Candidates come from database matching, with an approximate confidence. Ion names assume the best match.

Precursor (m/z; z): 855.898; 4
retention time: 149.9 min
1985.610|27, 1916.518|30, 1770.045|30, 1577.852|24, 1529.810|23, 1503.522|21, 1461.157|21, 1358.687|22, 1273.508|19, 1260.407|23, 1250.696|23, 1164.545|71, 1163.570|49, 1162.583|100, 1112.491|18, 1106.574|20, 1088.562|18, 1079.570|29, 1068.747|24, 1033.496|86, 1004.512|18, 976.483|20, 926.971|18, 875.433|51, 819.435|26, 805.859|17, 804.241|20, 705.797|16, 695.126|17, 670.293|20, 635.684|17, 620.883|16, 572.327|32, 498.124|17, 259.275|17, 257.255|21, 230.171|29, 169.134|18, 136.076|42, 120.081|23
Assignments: 120.081 is imm F, 136.076 is imm Y, 230.171 is tag ion, 572.327 is b3, 819.435 is y7, 875.433 is b6, 976.483 is b7, 1004.512 is y9, 1033.496 is b8, 1162.583 is y11, 1164.545 is b9
Best candidate: (tmt)-NLDTSDTGMYQC(cam)FADNPVGTGQSQQTSLR (fairly high)
Share of listed intensity explained: 44%
Cleavages seen: 8 of 28
Neutral mass: 3419.563 Da
Order taken from the database: N1-D3, T4-D6, Y10-V18, G19-T20, G21-Q22, S23-R29

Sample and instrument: The sample analysed here came from Mytilus galloprovincialis. Conditions of this sample: run type: fraction series; material: gills; mixed conditions: control, solvent control (acetone) and TDCPP 10 µg/L at 7 and 28 days; extract: high pH reversed-phase peptide fraction; fraction: fraction 4. The digesting enzyme was trypsin. Instrument = LTQ Orbitrap Elite.